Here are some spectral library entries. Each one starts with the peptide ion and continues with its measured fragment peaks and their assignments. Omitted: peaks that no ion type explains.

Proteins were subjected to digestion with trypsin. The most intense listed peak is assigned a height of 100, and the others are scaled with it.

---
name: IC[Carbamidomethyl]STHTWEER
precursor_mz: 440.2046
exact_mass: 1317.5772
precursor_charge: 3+
mz: [175.12, 246.13, 416.18, 429.20, 433.20, 603.25, 619.29, 702.32, 720.32, 839.37, 857.37, 1045.46, 1187.48]
rel: [18, 14, 14, 14, 36, 32, 50, 11, 100, 7, 25, 11, 14]
ann: ["y1", "a2", "y3-NH3", "y6²⁺", "y3", "y9²⁺", "y4", "y5-H2O", "y5", "y6-H2O", "y6", "y8", "y9-H2O"]
Est. probability: 99%